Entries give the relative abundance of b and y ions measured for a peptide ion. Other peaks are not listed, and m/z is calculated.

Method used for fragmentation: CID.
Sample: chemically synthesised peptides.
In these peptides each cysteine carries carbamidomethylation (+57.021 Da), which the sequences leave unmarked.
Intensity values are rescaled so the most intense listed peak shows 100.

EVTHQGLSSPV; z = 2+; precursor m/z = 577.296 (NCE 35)
-----
215.139/100.0 (y2)
229.118/2.3 (b2)
302.171/33.4 (y3)
330.166/0.6 (b3)
383.198/0.1 (b7(2+))
389.203/14.5 (y4)
426.714/0.2 (b8(2+))
463.241/3.1 (y9(2+))
467.225/3.5 (b4)
470.230/2.9 (b9(2+))
502.287/4.1 (y5)
512.775/0.7 (y10(2+))
518.757/9.7 (b10(2+))
559.309/54.1 (y6)
595.283/2.9 (b5)
652.305/2.9 (b6)
687.367/3.4 (y7)
765.389/29.5 (b7)
824.426/4.7 (y8)
852.421/28.2 (b8)
925.474/8.3 (y9)
939.453/70.8 (b9)
1036.506/0.2 (b10)
-----

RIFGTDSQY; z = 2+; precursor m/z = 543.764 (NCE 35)
-----
182.081/33.9 (y1)
270.192/16.3 (b2)
288.169/0.3 (b5(2+))
310.140/7.4 (y2)
345.682/1.4 (b6(2+))
389.198/18.1 (b7(2+))
397.172/7.5 (y3)
417.261/17.1 (b3)
453.227/37.0 (b8(2+))
474.282/4.1 (b4)
512.199/14.4 (y4)
575.330/29.5 (b5)
613.246/2.2 (y5)
670.268/10.2 (y6)
690.357/23.6 (b6)
777.389/18.9 (b7)
817.336/13.5 (y7)
905.448/100.0 (b8)
-----

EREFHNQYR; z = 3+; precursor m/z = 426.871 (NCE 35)
-----
143.579/0.1 (b2(2+))
169.595/0.1 (y2(2+))
175.119/4.4 (y1)
208.100/0.2 (b3(2+))
233.624/0.5 (y3(2+))
286.151/3.9 (b2)
290.646/3.9 (y4(2+))
338.182/11.2 (y2)
350.164/29.1 (b5(2+))
359.175/15.9 (y5(2+))
407.186/23.2 (b6(2+))
415.194/100.0 (b3)
432.709/9.8 (y6(2+))
466.241/19.3 (y3)
471.215/4.7 (b7(2+))
497.230/1.6 (y7(2+))
552.747/3.0 (b8(2+))
562.262/14.0 (b4)
575.281/0.9 (y8(2+))
580.284/54.9 (y4)
699.321/7.0 (b5)
717.343/0.9 (y5)
813.364/0.5 (b6)
864.411/0.1 (y6)
941.422/0.1 (b7)
993.454/0.1 (y7)
-----

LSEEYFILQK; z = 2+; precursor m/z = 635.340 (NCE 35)
-----
201.123/11.7 (b2)
275.171/16.1 (y2)
330.166/6.5 (b3)
388.255/78.0 (y3)
406.239/5.1 (y6(2+))
459.209/34.3 (b4)
470.761/0.3 (y7(2+))
501.340/71.9 (y4)
535.282/33.6 (y8(2+))
578.798/13.1 (y9(2+))
622.272/39.9 (b5)
648.408/100.0 (y5)
769.340/31.5 (b6)
811.471/93.8 (y6)
882.424/52.0 (b7)
940.514/61.1 (y7)
995.508/30.5 (b8)
1069.556/72.4 (y8)
1123.567/38.5 (b9)
1156.589/24.1 (y9)
-----

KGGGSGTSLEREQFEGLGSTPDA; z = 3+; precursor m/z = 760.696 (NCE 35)
-----
243.145/0.2 (b3)
273.138/0.1 (b7(2+))
300.167/0.5 (b4)
302.135/11.4 (y3)
373.196/0.4 (b9(2+))
387.199/0.4 (b5)
403.182/3.8 (y4)
444.220/1.3 (b6)
490.214/0.8 (y5)
515.767/2.2 (b11(2+))
545.268/1.4 (b7)
547.236/3.7 (y6)
580.289/4.7 (b12(2+))
632.300/1.3 (b8)
644.318/6.1 (b13(2+))
660.320/3.8 (y7)
703.831/1.3 (y13(2+))
717.341/7.8 (y8)
717.852/8.3 (b14(2+))
745.384/2.7 (b9)
768.352/0.4 (y14(2+))
782.374/8.0 (b15(2+))
810.884/2.3 (b16(2+))
824.894/0.5 (y15(2+))
846.384/2.0 (y9)
867.426/23.7 (b17(2+))
868.410/4.6 (y16(2+))
874.427/0.7 (b10)
895.937/5.2 (b18(2+))
939.453/18.7 (b19(2+))
947.445/0.7 (y18(2+))
989.977/100.0 (b20(2+))
990.961/15.4 (y19(2+))
993.452/1.7 (y10)
1019.472/1.0 (y20(2+))
1030.528/6.5 (b11)
1038.503/0.7 (b21(2+))
1076.493/1.6 (y22(2+))
1096.017/1.8 (b22(2+))
1121.511/0.4 (y11)
1159.570/1.1 (b12)
1250.554/0.2 (y12)
1287.629/0.1 (b13)
1406.655/0.1 (y13)
-----

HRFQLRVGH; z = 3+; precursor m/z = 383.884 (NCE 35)
-----
147.587/1.8 (b2(2+))
156.077/14.7 (y1)
213.098/2.2 (y2)
221.121/0.6 (b3(2+))
285.151/4.7 (b4(2+))
291.180/1.2 (y5(2+))
294.167/2.7 (b2)
312.167/3.2 (y3)
341.693/2.6 (b5(2+))
419.743/9.6 (b6(2+))
428.743/6.0 (y7(2+))
441.236/2.1 (b3)
468.268/4.2 (y4)
469.278/4.1 (b7(2+))
497.788/31.3 (b8(2+))
506.794/100.0 (y8(2+))
569.294/1.3 (b4)
581.352/3.2 (y5)
682.378/0.7 (b5)
709.410/0.7 (y6)
838.479/0.1 (b6)
856.479/0.8 (y7)
937.548/0.1 (b7)
-----

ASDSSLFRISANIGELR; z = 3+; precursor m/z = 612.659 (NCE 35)
-----
175.119/0.6 (y1)
209.126/0.1 (y3(2+))
274.103/2.2 (b3)
288.203/10.3 (y2)
294.179/0.8 (y5(2+))
351.201/2.3 (y6(2+))
361.135/5.9 (b4)
386.719/2.7 (y7(2+))
417.246/6.2 (y3)
430.235/8.0 (y8(2+))
432.714/10.2 (b8(2+))
448.167/5.1 (b5)
474.267/100.0 (y4)
486.777/2.4 (y9(2+))
489.256/11.1 (b9(2+))
532.772/29.1 (b10(2+))
561.251/11.9 (b6)
564.828/19.3 (y10(2+))
568.291/14.2 (b11(2+))
587.351/28.4 (y5)
625.312/21.5 (b12(2+))
638.362/68.3 (y11(2+))
681.854/82.2 (b13(2+))
694.904/40.0 (y12(2+))
701.394/30.1 (y6)
708.320/4.1 (b7)
710.365/6.4 (b14(2+))
738.420/32.2 (y13(2+))
772.431/24.9 (y7)
774.886/6.9 (b15(2+))
781.936/33.0 (y14(2+))
831.428/11.9 (b16(2+))
839.450/68.8 (y15(2+))
859.463/12.9 (y8)
864.421/5.2 (b8)
882.966/10.6 (y16(2+))
972.547/4.6 (y9)
977.505/5.4 (b9)
1064.537/2.9 (b10)
1128.648/0.1 (y10)
1135.574/2.6 (b11)
1249.617/1.1 (b12)
1275.717/0.1 (y11)
-----

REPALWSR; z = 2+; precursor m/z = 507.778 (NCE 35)
-----
175.119/15.2 (y1)
262.151/3.9 (y2)
281.161/0.3 (y4(2+))
284.166/0.5 (b5(2+))
286.151/31.1 (b2)
316.679/0.3 (y5(2+))
365.206/5.3 (y6(2+))
377.206/1.2 (b6(2+))
383.204/1.1 (b3)
420.722/0.6 (b7(2+))
429.727/1.4 (y7(2+))
448.230/5.3 (y3)
454.241/7.5 (b4)
561.314/5.4 (y4)
567.325/35.6 (b5)
632.352/2.9 (y5)
729.404/100.0 (y6)
753.404/31.1 (b6)
840.436/31.8 (b7)
858.447/31.7 (y7)
-----

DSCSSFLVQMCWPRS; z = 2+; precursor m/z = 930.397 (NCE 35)
-----
359.204/40.5 (y3)
363.097/1.4 (b3)
450.129/2.0 (b4)
482.710/1.8 (y7(2+))
532.244/0.7 (y8(2+))
537.161/1.5 (b5)
545.283/46.7 (y4)
588.786/1.0 (y9(2+))
662.320/1.6 (y10(2+))
684.229/10.2 (b6)
705.314/42.0 (y5)
749.352/2.4 (y12(2+))
797.313/25.3 (b7)
829.368/4.5 (y13(2+))
836.354/55.0 (y6)
896.382/61.2 (b8)
964.413/100.0 (y7)
1024.440/17.6 (b9)
1063.481/45.4 (y8)
1155.481/25.1 (b10)
1176.565/24.1 (y9)
1315.512/28.2 (b11)
1323.634/12.4 (y10)
1410.666/14.9 (y11)
1497.698/3.7 (y12)
1501.591/41.4 (b12)
1598.644/1.7 (b13)
1754.745/0.1 (b14)
-----

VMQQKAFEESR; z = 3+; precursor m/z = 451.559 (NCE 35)
-----
175.119/3.9 (y1)
231.116/13.3 (b2)
262.151/3.3 (y2)
308.168/2.0 (b5(2+))
334.156/2.8 (y5(2+))
343.686/4.9 (b6(2+))
359.175/4.7 (b3)
391.194/7.2 (y3)
417.221/3.8 (b7(2+))
433.722/23.1 (y7(2+))
487.233/1.8 (b4)
497.751/9.6 (y8(2+))
520.236/8.7 (y4)
546.263/9.7 (b9(2+))
561.781/100.0 (y9(2+))
589.779/3.2 (b10(2+))
615.328/1.2 (b5)
627.301/31.1 (y10(2+))
667.305/5.0 (y5)
686.365/3.1 (b6)
738.342/2.8 (y6)
833.434/0.7 (b7)
866.437/0.2 (y7)
-----